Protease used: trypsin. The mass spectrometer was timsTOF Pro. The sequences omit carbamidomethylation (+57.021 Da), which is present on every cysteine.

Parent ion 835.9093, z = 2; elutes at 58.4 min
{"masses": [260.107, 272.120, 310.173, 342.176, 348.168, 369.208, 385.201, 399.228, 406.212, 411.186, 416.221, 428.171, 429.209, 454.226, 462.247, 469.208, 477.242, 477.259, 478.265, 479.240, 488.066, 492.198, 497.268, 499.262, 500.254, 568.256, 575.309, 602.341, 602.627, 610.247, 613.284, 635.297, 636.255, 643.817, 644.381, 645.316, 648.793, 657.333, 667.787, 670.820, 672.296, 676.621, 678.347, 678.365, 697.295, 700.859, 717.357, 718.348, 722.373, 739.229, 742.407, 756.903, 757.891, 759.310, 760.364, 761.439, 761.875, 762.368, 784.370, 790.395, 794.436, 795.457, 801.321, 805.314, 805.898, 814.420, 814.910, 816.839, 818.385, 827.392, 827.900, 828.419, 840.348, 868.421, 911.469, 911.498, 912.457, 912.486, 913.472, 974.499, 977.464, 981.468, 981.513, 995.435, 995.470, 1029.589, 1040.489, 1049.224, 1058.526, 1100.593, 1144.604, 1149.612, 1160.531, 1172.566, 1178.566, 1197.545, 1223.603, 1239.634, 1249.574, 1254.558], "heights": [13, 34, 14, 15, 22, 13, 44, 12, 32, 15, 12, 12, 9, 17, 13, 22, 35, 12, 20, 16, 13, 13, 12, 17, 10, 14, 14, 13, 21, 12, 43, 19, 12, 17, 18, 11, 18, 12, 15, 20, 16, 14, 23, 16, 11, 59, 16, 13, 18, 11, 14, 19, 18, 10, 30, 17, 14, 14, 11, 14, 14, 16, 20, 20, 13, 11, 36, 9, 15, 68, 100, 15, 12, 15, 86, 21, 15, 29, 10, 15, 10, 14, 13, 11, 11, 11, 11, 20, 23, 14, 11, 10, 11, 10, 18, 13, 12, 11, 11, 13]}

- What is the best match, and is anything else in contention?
  (+43.01)-DILNNFPHSIAMQK
Confidence: good

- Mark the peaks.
  y(3)	406.212
y(4)	477.242
y(7)	814.420
y(8)	911.469
y(9)	1058.526
y(10)	1172.566
y(11)^2+	643.817
y(13)^2+	756.903
b(2)	272.120
b(3)	385.201
b(5)	613.284
b(6)	760.364
y(11)-NH3^2+	635.297
b(8)-NH3	977.464
precursor-NH3^2+	827.392
int LNN	342.176
precursor-NH3^2+ 13C	827.900

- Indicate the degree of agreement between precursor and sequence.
  A theoretical m/z of 835.9196 puts the error at -12.3 ppm.